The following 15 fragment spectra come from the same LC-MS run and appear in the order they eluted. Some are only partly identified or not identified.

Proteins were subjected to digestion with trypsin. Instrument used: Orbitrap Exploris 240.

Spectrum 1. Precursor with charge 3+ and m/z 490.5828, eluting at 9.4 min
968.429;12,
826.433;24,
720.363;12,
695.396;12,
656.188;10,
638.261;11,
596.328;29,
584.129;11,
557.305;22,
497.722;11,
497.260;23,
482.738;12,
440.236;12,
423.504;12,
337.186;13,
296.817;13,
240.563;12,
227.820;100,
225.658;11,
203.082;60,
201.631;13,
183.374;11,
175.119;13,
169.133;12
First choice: FN[+0.9840]GQPVMVVGQHR
Estimated confidence: 85%
Modified residues: deamidation on N2 | Error: +1.4 ppm
Interpreted peaks: 175.119 y(1); 440.236 y(3); 497.260 y(4); 596.328 y(5); 695.396 y(6); 826.433 y(7)

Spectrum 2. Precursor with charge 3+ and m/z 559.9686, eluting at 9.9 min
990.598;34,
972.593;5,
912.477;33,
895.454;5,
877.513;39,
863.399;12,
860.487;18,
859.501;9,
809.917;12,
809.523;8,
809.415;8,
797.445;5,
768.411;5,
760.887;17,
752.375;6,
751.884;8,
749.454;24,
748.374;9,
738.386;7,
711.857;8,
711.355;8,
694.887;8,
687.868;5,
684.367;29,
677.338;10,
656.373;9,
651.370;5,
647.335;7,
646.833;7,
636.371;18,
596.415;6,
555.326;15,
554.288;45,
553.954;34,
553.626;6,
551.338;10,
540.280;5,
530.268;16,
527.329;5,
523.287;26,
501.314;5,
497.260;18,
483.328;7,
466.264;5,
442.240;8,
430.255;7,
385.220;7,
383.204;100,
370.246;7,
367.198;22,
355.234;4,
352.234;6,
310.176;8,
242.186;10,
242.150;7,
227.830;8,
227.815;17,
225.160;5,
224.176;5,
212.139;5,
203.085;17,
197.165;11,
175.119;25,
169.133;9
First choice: RVEGLEIDAFSRER isolated at M+1
Estimated confidence: 90%
Modified residues: none | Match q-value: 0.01
Interpreted peaks: 175.119 y(1); 383.204 y(6)++; 497.260 y(8)++; 646.833 y(11)++; 711.355 y(12)++; 760.887 y(13)++; 385.220 b(3); 442.240 b(4); 555.326 b(5); 684.367 b(6); 797.445 b(7); 912.477 b(8); 751.884 b(13)++; 530.268 y(4)-NH3; 677.338 y(5)-NH3; 748.374 y(6)-NH3; 863.399 y(7)-NH3; 752.375 y(13)-NH3++; 895.454 b(8)-NH3; 527.329 a(5); 656.373 a(6); 553.626 parent-H2O+++; 553.954 parent-NH3+++; 554.288 parent-NH3+++ M+1; 647.335 y(11)++ M+1; 711.857 y(12)++ M+1

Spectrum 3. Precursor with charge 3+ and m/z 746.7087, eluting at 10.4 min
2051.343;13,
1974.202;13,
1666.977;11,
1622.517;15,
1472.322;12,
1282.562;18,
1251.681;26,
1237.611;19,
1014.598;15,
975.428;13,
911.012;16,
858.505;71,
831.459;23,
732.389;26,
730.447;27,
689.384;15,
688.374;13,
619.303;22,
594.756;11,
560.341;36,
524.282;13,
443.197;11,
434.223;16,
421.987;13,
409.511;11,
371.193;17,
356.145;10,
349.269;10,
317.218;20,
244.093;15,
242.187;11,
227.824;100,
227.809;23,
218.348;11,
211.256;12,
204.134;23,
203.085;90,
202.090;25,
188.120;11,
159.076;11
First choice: ASN[+0.9840]GSNRNATYSGVGAGIGSVIGK
Estimated confidence: 70%
Other candidates: ASNGSNRN[+0.9840]ATYSGVGAGIGSVIGK (prob. 10%); ASNGSN[+0.9840]RNATYSGVGAGIGSVIGK (prob. 10%)
Interpreted peaks, taking the likeliest candidate: 204.134 y(2); 317.218 y(3); 560.341 y(6); 730.447 y(8); 858.505 y(10); 1014.598 y(12); 159.076 b(2)

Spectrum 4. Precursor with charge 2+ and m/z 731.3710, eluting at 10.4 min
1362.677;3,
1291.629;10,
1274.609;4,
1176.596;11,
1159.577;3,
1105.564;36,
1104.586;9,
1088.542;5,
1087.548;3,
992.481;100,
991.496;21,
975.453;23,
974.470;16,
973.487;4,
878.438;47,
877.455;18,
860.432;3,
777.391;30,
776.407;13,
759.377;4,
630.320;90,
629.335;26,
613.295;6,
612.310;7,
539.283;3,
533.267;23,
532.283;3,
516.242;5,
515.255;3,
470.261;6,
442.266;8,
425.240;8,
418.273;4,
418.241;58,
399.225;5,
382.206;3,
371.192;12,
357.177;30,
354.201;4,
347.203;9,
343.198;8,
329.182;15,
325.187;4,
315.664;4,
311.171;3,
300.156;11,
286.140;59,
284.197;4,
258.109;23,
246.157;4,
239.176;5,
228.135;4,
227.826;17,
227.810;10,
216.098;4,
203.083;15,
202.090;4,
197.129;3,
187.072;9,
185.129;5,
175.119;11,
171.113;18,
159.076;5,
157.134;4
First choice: VADALNTFPN[+0.9840]ATAR
Estimated confidence: 98%
Modified residues: deamidation on N10 | Error: +1.0 ppm
Interpreted peaks: 175.119 y(1); 246.157 y(2); 347.203 y(3); 418.241 y(4); 533.267 y(5); 630.320 y(6); 777.391 y(7); 878.438 y(8); 992.481 y(9); 1105.564 y(10); 1176.596 y(11); 1291.629 y(12); 1362.677 y(13); 171.113 b(2); 286.140 b(3); 357.177 b(4); 470.261 b(5); 515.255 y(5)-H2O; 516.242 y(5)-NH3; 612.310 y(6)-H2O; 613.295 y(6)-NH3; 759.377 y(7)-H2O; 860.432 y(8)-H2O; 974.470 y(9)-H2O; 975.453 y(9)-NH3; 1087.548 y(10)-H2O; 1088.542 y(10)-NH3; 1159.577 y(11)-NH3; 1274.609 y(12)-NH3; 329.182 a(4); 442.266 a(5); 157.134 int. AL-CO; 159.076 int. AD-CO; 185.129 int. AL; 187.072 int. AD; 216.098 int. NT; 228.135 int. LN; 258.109 int. ADA; 300.156 int. DAL; 371.192 int. ADAL

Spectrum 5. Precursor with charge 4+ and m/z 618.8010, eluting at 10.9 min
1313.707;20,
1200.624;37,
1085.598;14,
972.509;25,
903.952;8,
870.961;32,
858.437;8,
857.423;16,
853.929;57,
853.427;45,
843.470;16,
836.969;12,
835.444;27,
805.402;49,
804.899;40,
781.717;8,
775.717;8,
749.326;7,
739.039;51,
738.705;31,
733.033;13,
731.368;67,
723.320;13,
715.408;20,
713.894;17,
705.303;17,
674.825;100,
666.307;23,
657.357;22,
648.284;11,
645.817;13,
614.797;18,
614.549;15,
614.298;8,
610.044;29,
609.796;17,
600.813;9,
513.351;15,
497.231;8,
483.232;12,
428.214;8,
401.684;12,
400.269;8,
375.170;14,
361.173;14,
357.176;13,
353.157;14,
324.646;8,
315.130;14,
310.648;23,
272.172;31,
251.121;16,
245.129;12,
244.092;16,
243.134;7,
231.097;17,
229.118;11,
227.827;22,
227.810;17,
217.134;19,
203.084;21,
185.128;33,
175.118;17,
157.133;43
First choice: EEGGRHTPFLN[+0.9840]GYRPQFYFR
Estimated confidence: 90%
Modified residues: deamidation on N11 | Error: -0.9 ppm
Interpreted peaks: 175.118 y(1); 243.134 y(3)++; 857.423 y(6); 674.825 y(10)++; 731.368 y(11)++; 804.899 y(12)++; 853.427 y(13)++; 903.952 y(14)++; 738.705 y(18)+++; 781.717 y(19)+++; 666.307 b(6); 614.298 b(16)+++; 648.284 b(6)-H2O; 324.646 b(6)-H2O++; 749.326 b(7)-H2O; 375.170 b(7)-H2O++; 497.231 b(9)-H2O++; 231.097 a(2); 614.549 parent-NH3++++; 244.092 int. EGG; 483.232 int. HTPF; 614.797 parent-NH3++++ M+1; 739.039 y(18)+++ M+1; 805.402 y(12)++ M+1; 853.929 y(13)++ M+1

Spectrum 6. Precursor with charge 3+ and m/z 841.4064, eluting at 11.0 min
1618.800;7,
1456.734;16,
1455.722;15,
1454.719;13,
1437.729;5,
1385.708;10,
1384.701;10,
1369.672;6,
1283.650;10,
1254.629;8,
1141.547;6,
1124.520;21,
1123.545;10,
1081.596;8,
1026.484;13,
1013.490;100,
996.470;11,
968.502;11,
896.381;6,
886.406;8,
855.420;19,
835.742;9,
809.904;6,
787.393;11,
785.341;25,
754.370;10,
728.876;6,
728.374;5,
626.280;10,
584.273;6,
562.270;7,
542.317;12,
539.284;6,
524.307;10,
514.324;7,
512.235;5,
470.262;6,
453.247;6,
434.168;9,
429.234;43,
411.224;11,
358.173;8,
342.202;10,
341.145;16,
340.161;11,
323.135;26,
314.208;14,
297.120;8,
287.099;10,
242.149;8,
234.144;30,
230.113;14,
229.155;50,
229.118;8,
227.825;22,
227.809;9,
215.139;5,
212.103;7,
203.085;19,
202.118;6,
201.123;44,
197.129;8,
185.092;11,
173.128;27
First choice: QTQIN[+0.9840]GNFYATSDLITKNYDSK
Estimated confidence: 85%
Other candidates: QTQINGN[+0.9840]FYATSDLITKNYDSK (prob. 10%)
The site of the modification is ambiguous.
Modified residues: deamidation on N5 | Error: +0.0 ppm
Interpreted peaks, taking the likeliest candidate: 234.144 y(2); 512.235 y(4); 626.280 y(5); 754.370 y(6); 855.420 y(7); 968.502 y(8); 1081.596 y(9); 1283.650 y(11); 1384.701 y(12); 1455.722 y(13); 728.374 y(13)++; 1618.800 y(14); 809.904 y(14)++; 1026.484 y(18)++; 230.113 b(2); 358.173 b(3); 1437.729 y(13)-H2O; 212.103 b(2)-H2O; 340.161 b(3)-H2O; 341.145 b(3)-NH3; 453.247 b(4)-H2O; 886.406 b(8)-H2O; 202.118 a(2); 835.742 parent-NH3+++; 287.099 int. N[+0.9840]GN; 342.202 int. DLI; 429.234 int. SDLI; 434.168 int. N[+0.9840]GNF; 728.876 y(13)++ M+1; 1385.708 y(12) M+1; 1456.734 y(13) M+1

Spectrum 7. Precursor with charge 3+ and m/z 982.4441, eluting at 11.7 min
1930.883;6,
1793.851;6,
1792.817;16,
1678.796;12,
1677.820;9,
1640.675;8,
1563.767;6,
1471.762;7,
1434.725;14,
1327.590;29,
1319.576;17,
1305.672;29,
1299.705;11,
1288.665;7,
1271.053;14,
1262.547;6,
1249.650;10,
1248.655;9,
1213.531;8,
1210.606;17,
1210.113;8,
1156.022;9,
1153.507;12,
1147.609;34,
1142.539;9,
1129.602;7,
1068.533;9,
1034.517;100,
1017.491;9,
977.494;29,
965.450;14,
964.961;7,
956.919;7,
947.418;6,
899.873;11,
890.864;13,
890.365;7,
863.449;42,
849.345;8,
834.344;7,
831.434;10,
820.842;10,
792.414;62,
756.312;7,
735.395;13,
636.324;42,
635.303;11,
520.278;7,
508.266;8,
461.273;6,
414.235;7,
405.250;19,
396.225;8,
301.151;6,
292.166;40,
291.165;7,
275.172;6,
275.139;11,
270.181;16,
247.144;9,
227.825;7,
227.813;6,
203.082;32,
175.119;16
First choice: YKLDDMSYHNN[+0.9840]EEGTLGNAGVGAFWR
Estimated confidence: 50%
Other candidates: YKLDDMSYHN[+0.9840]NEEGTLGNAGVGAFWR (prob. 50%)
The site of the modification is ambiguous.
Interpreted peaks, taking the likeliest candidate: 175.119 y(1); 508.266 y(3); 636.324 y(5); 735.395 y(6); 792.414 y(7); 863.449 y(8); 977.494 y(9); 1034.517 y(10); 1147.609 y(11); 1248.655 y(12); 1305.672 y(13); 1434.725 y(14); 1563.767 y(15); 1678.796 y(16); 1792.817 y(17); 965.450 y(18)++; 1156.022 y(21)++; 1213.531 y(22)++; 1271.053 y(23)++; 1327.590 y(24)++; 292.166 b(2); 405.250 b(3); 520.278 b(4); 635.303 b(5); 1153.507 b(9); 756.312 b(12)++; 1640.675 b(13); 820.842 b(13)++; 849.345 b(14)++; 899.873 b(15)++; 1017.491 y(10)-NH3; 1288.665 y(13)-NH3; 956.919 y(18)-NH3++; 1262.547 y(23)-NH3++; 275.139 b(2)-NH3; 890.864 b(15)-H2O++; 947.418 b(16)-H2O++; 1249.650 y(12) M+1

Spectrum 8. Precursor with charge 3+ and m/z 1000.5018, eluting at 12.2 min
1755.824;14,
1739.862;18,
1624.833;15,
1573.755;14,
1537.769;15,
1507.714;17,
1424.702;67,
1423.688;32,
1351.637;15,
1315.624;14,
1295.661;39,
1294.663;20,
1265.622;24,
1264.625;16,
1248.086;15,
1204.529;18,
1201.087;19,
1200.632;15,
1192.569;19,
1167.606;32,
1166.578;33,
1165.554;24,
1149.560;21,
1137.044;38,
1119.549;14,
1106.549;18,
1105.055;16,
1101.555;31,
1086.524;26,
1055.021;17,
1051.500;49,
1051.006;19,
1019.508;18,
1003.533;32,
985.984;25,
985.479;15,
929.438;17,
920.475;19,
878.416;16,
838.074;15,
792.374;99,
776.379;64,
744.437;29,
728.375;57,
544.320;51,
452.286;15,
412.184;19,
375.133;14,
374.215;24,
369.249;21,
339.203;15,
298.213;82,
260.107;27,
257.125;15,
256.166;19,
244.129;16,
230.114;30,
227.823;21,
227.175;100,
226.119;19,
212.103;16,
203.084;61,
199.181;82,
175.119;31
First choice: LLAATQQTAMLTTFNEVNMKPIM[+15.9949]EMR isolated at M+1
Estimated confidence: 55%
Other candidates: LLAATQQTAMLTTFNEVNMKPIMEM[+15.9949]R isolated at M+1 (prob. 40%)
The site of the modification is ambiguous.
Interpreted peaks, taking the likeliest candidate: 175.119 y(1); 792.374 y(6); 920.475 y(7); 1051.500 y(8); 1165.554 y(9); 1264.625 y(10); 1507.714 y(12); 1755.824 y(14); 878.416 y(14)++; 985.479 y(16)++; 1051.006 y(17)++; 1086.524 y(18)++; 1137.044 y(19)++; 1315.624 y(22)++; 227.175 b(2); 298.213 b(3); 369.249 b(4); 728.375 y(6)-CH4SO; 1101.555 y(9)-CH4SO; 1192.569 y(20)-NH3++; 452.286 b(5)-H2O; 1200.632 b(22)-NH3++; 199.181 a(2); 203.084 int. AM; 212.103 int. TQ-H2O; 226.119 int. AAT-H2O; 230.114 int. TQ; 244.129 int. AAT; 256.166 int. LAA; 257.125 int. QQ; 985.984 y(16)++ M+1; 1265.622 y(10) M+1

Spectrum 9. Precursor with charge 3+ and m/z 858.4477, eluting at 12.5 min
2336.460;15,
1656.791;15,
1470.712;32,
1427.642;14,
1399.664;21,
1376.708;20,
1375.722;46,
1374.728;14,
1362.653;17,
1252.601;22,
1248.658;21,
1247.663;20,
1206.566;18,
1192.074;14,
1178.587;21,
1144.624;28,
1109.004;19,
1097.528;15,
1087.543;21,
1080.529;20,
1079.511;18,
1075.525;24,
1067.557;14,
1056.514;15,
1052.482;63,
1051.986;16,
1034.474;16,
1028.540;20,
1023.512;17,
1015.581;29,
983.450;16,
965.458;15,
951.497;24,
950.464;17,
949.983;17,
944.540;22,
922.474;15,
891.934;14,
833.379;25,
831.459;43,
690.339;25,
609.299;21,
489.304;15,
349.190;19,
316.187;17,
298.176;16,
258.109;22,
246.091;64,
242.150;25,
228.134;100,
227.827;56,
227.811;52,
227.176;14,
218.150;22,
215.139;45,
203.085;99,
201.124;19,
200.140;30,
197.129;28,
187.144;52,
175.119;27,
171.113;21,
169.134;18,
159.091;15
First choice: TITISDN[+0.9840]GIGLSQQEAIDNLGTIAK
Estimated confidence: 80%
Interpreted peaks: 218.150 y(2); 489.304 y(5); 831.459 y(8); 944.540 y(9); 1015.581 y(10); 1144.624 y(11); 215.139 b(2); 316.187 b(3); 200.140 y(2)-H2O; 201.124 y(2)-NH3; 197.129 b(2)-H2O; 298.176 b(3)-H2O; 187.144 a(2)

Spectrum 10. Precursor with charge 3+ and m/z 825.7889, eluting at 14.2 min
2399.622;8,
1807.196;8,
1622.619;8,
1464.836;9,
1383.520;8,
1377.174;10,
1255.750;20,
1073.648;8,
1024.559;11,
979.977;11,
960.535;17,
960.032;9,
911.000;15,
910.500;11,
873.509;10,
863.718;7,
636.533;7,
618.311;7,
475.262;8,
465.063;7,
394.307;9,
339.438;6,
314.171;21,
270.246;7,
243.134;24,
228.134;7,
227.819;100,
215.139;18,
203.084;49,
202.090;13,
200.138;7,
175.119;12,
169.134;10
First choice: IEALEVENLYEVAKATLISAAAR isolated at M+1
Estimated confidence: 90%
Modified residues: none | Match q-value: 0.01
Interpreted peaks: 175.119 y(1); 475.262 y(5); 873.509 y(9); 910.500 y(17)++; 960.032 y(18)++; 1024.559 y(19)++; 243.134 b(2); 314.171 b(3); 215.139 a(2); 911.000 y(17)++ M+1; 960.535 y(18)++ M+1

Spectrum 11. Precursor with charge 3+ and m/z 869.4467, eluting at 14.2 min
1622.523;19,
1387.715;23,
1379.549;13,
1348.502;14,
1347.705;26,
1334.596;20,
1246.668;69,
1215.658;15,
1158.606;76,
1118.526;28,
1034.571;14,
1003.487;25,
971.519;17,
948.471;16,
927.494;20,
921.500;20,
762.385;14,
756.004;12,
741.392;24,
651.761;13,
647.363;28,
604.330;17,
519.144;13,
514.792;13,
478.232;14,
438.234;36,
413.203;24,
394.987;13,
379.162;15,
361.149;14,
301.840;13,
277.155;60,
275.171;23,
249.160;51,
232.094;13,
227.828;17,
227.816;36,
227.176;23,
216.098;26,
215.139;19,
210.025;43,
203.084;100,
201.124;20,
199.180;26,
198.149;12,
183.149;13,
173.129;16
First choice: SGSFVWSLGPSLDIPLWDWGTRK isolated at M+2
Estimated confidence: 90%
Modified residues: none
Interpreted peaks: 647.363 y(5); 762.385 y(6); 948.471 y(7); 1158.606 y(9); 927.494 y(16)++; 232.094 b(3); 379.162 b(4); 478.232 b(5); 741.392 y(12)-H2O++; 361.149 b(4)-H2O

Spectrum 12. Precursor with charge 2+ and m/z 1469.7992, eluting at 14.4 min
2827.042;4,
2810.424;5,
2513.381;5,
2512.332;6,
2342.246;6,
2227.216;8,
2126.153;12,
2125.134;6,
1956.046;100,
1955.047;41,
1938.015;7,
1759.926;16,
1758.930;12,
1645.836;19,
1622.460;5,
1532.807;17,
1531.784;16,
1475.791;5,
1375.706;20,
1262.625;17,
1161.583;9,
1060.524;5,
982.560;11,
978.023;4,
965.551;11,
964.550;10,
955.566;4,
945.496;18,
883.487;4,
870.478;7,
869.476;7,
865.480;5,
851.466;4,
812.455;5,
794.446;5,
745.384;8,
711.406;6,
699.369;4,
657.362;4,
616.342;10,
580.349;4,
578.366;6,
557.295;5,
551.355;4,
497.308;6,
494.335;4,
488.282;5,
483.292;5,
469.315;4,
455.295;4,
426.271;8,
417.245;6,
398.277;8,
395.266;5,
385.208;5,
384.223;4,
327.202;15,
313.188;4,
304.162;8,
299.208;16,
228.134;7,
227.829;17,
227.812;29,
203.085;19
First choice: GLGVVGLDTGLPVINGVLTTDSIEQAIER isolated at M+2
Estimated confidence: 98%
Modified residues: none
Interpreted peaks: 304.162 y(2); 417.245 y(3); 488.282 y(4); 616.342 y(5); 745.384 y(6); 945.496 y(8); 1060.524 y(9); 1161.583 y(10); 1262.625 y(11); 1375.706 y(12); 1531.784 y(14); 1645.836 y(15); 1758.930 y(16); 1955.047 y(18); 978.023 y(18)++; 2125.134 y(20); 228.134 b(3); 327.202 b(4); 426.271 b(5); 483.292 b(6); 711.406 b(8); 812.455 b(9); 869.476 b(10); 982.560 b(11); 1938.015 y(18)-NH3; 578.366 b(7)-H2O; 794.446 b(9)-H2O; 851.466 b(10)-H2O; 964.550 b(11)-H2O; 299.208 a(4); 398.277 a(5); 455.295 a(6); 313.188 int. QAI; 384.223 int. VING; 385.208 int. VGLD; 580.349 int. PVINGV; 870.478 b(10) M+1; 965.551 b(11)-H2O M+1; 1759.926 y(16) M+1; 1956.046 y(18) M+1; 2126.153 y(20) M+1

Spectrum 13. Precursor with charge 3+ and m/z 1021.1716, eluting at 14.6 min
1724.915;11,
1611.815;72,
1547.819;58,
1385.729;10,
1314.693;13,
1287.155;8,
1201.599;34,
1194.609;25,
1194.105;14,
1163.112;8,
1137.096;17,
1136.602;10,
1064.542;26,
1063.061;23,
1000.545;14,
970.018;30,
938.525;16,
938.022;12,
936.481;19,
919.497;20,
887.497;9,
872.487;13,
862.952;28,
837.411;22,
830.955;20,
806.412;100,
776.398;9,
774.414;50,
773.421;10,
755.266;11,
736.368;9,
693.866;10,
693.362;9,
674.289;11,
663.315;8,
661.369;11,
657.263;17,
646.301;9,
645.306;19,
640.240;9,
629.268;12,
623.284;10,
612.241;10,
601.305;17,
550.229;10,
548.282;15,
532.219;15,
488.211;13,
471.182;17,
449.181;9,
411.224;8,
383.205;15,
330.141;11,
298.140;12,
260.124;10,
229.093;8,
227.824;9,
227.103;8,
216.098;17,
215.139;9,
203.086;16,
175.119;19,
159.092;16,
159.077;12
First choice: SATNNWDFWTLLPEALHQVTIVM[+15.9949]SDR isolated at M+1
Estimated confidence: 99%
Modified residues: oxidation on M23 | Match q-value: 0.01
Interpreted peaks: 175.119 y(1); 623.284 y(5); 736.368 y(6); 837.411 y(7); 936.481 y(8); 1064.542 y(9); 1201.599 y(10); 601.305 y(10)++; 1314.693 y(11); 1385.729 y(12); 693.362 y(12)++; 1611.815 y(14); 806.412 y(14)++; 1724.915 y(15); 862.952 y(15)++; 919.497 y(16)++; 970.018 y(17)++; 1063.061 y(18)++; 1136.602 y(19)++; 1194.105 y(20)++; 1287.155 y(21)++; 159.077 b(2); 260.124 b(3); 488.211 b(5); 674.289 b(6); 773.421 y(7)-CH4SO; 872.487 y(8)-CH4SO; 1000.545 y(9)-CH4SO; 661.369 y(12)-CH4SO++; 1547.819 y(14)-CH4SO; 774.414 y(14)-CH4SO++; 830.955 y(15)-CH4SO++; 887.497 y(16)-CH4SO++; 938.022 y(17)-CH4SO++; 471.182 b(5)-NH3; 657.263 b(6)-NH3; 215.139 int. TL; 216.098 int. TN; 227.103 int. PE; 229.093 int. NN; 298.140 int. PEA; 330.141 int. TNN; 411.224 int. LPEA; 449.181 int. WDF; 548.282 int. PEALH; 550.229 int. DFWT; 159.092 Imm-W; 693.866 y(12)++ M+1; 938.525 y(17)-CH4SO++ M+1; 1137.096 y(19)++ M+1; 1194.609 y(20)++ M+1

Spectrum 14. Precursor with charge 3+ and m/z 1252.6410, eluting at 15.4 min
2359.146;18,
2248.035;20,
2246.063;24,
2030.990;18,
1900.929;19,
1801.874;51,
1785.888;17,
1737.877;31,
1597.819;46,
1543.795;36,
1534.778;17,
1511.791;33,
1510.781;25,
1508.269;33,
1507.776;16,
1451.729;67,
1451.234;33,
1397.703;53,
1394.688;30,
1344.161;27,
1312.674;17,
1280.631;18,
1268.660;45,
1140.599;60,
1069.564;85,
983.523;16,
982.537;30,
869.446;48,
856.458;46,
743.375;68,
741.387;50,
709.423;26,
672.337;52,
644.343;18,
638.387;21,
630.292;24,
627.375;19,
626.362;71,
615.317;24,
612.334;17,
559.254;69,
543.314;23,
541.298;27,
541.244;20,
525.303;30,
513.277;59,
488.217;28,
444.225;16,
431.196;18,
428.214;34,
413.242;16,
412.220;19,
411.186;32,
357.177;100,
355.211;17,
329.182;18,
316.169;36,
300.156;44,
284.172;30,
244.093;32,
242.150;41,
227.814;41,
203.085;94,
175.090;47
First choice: AMLQDIAILTGATVISEEVGMSLEQ[+0.9840]ATLQDLGTAHK
Estimated confidence: 55%
Other candidates: AMLQDIAILTGATVISEEVGMSLEQATLQDLGTAHK isolated at M+1 (prob. 30%)
Deamidation and a 13C precursor both add about 1 Da.
Interpreted peaks, taking the likeliest candidate: 284.172 y(2); 355.211 y(3); 513.277 y(5); 626.362 y(6); 741.387 y(7); 869.446 y(8); 982.537 y(9); 203.085 b(2); 316.169 b(3); 444.225 b(4); 559.254 b(5); 672.337 b(6); 743.375 b(7); 856.458 b(8); 1394.688 y(13)-H2O; 1507.776 y(14)-H2O; 541.244 b(5)-H2O; 175.090 a(2); 644.343 a(6); 300.156 int. DIA; 329.182 int. GATV; 357.177 int. LQD; 413.242 int. DIAI; 428.214 int. QDIA; 488.217 int. MLQD

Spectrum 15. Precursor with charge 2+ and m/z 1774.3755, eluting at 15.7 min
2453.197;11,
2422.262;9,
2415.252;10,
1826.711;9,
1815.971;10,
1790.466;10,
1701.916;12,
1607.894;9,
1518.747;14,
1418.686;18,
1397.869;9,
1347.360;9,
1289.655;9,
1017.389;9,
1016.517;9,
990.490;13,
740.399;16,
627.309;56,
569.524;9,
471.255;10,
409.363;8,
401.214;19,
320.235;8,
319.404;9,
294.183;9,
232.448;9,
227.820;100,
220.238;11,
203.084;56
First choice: GSALAALN[+0.9840]GDAGQYGESAVLALVEALDSYIPEPER
Estimated confidence: 55%
Interpreted peaks: 401.214 y(3); 627.309 y(5); 740.399 y(6); 990.490 y(8); 1289.655 y(11); 1418.686 y(12); 471.255 b(6)